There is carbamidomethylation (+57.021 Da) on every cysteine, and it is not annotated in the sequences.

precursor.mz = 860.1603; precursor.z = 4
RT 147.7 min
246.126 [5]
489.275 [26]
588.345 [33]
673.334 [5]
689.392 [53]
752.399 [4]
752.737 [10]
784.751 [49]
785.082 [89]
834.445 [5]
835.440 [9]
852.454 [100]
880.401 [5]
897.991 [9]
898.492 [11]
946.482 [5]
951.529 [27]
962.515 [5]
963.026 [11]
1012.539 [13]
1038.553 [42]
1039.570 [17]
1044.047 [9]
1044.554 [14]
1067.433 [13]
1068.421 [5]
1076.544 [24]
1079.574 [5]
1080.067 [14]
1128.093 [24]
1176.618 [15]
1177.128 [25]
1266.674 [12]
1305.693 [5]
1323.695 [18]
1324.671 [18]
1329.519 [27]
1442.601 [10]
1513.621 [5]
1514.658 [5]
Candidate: SKSDENYNEFDIACLTNLGDLSVYTVNSLR, probable, 90%
Elemental formula: C147H229N39O54S; Mass error: +0.8 ppm; Matched intensity: 49%; Stretches of unproven order: S1-E9, F10-D11, C14-L18, D20-L21, N27-R30
Explained peaks: 489.275 y(4), 588.345 y(5), 689.392 y(6), 852.454 y(7), 951.529 y(8), 1038.553 y(9), 1266.674 y(11), 1323.695 y(12), 1067.433 b(9), 1329.519 b(11), 1442.601 b(12), 1513.621 b(13), 834.445 y(7)-H2O, 835.440 y(7)-NH3, 1305.693 y(12)-H2O

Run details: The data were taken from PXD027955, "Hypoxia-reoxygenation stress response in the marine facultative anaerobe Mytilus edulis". Sample species: Mytilus edulis. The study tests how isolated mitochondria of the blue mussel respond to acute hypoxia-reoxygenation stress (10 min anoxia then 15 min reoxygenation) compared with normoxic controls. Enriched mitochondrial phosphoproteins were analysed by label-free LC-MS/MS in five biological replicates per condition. Sample conditions: material: digestive gland mitochondria; extract: phosphoprotein enrichment; treatment: hypoxia-reoxygenation (10 min anoxia, 15 min reoxygenation). Digestion enzyme: trypsin. Acquisition instrument: Q Exactive.